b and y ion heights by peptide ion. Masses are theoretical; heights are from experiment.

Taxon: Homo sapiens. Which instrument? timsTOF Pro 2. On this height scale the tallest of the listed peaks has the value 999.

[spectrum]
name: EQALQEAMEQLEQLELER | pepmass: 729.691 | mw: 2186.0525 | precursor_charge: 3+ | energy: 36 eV
#ProductMz,relative abundance,ion
417.25,687,y3
546.29,635,y4
570.29,531,b5
659.37,864,y5
699.33,916,b6
770.37,749,b7
787.43,812,y6
809.39,728,y13^2+
901.41,905,b8
916.47,999,y7
1029.56,541,y8

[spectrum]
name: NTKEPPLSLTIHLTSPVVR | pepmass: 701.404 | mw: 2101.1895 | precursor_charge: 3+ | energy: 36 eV
#ProductMz,relative abundance,ion
274.19,271,y2
344.19,330,b3
454.77,351,y8^2+
470.31,244,y4
473.24,429,b4
511.31,308,y9^2+
541.30,191,b10^2+
557.34,207,y5
561.84,302,y10^2+
570.29,278,b5
618.38,333,y11^2+
658.39,370,y6
661.89,623,y12^2+
666.37,395,b12^2+
722.91,358,b13^2+
766.96,361,y14^2+
771.47,401,y7
773.44,231,b14^2+
780.43,219,b7
815.49,999,y15^2+
816.95,299,b15^2+
867.46,163,b8
880.01,274,y16^2+
908.53,345,y8
915.01,157,b17^2+
944.06,250,y17^2+
980.54,59,b9
1021.62,204,y9
1081.59,173,b10
1122.66,151,y10
1194.67,179,b11
1532.92,123,y14

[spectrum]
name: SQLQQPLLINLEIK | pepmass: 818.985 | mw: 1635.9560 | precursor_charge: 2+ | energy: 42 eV
#ProductMz,relative abundance,ion
329.18,999,b3
457.24,840,b4
502.32,373,y4
585.30,663,b5
616.37,999,y5
729.45,728,y6
842.53,84,y7
908.52,607,b8
955.62,495,y8
1052.67,850,y9
1180.73,271,y10
1308.79,952,y11
1421.87,308,y12